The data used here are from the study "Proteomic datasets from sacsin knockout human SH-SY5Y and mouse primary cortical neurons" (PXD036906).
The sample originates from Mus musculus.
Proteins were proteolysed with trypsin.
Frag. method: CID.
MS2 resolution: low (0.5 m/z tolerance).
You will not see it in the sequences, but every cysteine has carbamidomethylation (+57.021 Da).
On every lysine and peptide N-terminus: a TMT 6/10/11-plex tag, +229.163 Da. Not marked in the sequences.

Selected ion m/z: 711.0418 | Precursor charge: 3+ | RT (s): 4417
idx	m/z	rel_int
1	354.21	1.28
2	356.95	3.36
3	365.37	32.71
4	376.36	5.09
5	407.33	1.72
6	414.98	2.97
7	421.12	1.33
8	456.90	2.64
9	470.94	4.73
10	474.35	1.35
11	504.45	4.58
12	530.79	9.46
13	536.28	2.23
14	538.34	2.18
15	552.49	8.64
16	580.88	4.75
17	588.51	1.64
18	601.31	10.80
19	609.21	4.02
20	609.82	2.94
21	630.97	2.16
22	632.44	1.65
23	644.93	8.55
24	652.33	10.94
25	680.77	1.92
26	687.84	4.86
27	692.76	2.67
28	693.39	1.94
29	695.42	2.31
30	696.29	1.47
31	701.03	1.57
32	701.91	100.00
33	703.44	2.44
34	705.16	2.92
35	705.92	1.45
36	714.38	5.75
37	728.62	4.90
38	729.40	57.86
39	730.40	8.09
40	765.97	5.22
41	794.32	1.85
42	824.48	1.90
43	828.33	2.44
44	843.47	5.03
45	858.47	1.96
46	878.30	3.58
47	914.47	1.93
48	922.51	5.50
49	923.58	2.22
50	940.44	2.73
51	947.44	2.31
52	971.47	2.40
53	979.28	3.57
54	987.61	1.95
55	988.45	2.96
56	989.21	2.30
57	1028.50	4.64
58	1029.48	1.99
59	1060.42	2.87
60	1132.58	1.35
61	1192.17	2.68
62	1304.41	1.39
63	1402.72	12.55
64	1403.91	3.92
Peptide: SSEEGPMLDQVPQQK [99%]
PTMs: only the fixed ones; Mass error: +0.1 ppm; Backbone bonds with an ion: 5 of 14; Neutral mass: 2130.104 Da; Order taken from the database: S1-M7, D9-Q10, P12-Q13, Q14-K15
Ion assignments:
mz,ion
504.45,y2
729.40,y4
365.37,y4^2
414.98,y5^2
536.28,y7^2
947.44,b7
1060.42,b8
530.79,b8^2
652.33,b10^2
1402.72,b11
701.91,b11^2
730.40,y4 iso1
1403.91,b11 iso1